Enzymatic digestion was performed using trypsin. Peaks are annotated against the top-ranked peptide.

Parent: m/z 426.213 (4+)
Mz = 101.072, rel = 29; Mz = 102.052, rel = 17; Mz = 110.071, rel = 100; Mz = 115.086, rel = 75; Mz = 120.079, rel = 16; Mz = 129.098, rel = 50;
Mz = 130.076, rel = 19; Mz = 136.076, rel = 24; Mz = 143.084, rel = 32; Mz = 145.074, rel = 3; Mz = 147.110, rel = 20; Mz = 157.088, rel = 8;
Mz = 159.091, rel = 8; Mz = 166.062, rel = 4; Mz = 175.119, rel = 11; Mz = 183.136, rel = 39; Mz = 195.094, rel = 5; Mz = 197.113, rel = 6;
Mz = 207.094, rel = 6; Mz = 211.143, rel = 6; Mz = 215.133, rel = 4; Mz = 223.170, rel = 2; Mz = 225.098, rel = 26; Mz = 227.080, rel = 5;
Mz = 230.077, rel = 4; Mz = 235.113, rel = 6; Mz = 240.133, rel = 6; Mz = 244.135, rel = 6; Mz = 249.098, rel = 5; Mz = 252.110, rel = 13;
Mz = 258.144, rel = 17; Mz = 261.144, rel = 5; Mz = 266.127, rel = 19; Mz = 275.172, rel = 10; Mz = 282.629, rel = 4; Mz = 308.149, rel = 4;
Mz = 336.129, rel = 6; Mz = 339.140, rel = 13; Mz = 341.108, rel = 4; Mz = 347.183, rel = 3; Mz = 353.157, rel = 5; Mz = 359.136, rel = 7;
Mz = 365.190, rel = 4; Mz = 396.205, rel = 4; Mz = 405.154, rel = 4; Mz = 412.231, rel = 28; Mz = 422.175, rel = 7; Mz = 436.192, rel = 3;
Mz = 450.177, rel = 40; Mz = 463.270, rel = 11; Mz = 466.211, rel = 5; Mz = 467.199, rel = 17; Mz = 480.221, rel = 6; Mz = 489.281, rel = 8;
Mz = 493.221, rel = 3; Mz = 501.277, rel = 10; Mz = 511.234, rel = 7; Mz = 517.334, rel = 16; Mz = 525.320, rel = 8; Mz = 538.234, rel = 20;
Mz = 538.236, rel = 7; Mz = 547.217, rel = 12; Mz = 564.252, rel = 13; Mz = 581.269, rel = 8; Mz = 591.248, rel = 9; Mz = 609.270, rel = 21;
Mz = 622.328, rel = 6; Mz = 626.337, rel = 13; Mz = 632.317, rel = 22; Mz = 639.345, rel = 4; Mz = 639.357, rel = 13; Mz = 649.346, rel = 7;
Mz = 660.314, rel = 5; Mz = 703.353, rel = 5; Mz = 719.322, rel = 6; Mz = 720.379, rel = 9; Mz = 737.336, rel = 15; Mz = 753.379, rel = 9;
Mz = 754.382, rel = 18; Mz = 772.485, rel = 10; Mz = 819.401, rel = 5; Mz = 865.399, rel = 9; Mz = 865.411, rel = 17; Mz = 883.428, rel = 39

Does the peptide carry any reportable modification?
No, nothing to report.

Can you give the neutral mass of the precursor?
1700.823 Da, where the mass equals 4 times (m/z − 1.00728).

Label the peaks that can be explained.
147.110: y_1
275.172: y_2
412.231: y_3
525.320: y_4
639.357: y_5
754.382: y_6
883.428: y_7
365.190: y_9^3
143.084: b_2
609.270: b_6
819.401: b_8
258.144: y_2-17
622.328: y_5-17
865.411: y_7-18
466.211: b_9-17^2
115.086: a_2
339.140: internal-SHN
353.157: internal-QSH
436.192: internal-SHNP
467.199: internal-QSHN
480.221: internal-DNLH
101.072: Q immonium
110.071: H immonium

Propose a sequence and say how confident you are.
AAQSHNPIEDNLHQK
Confidence: confident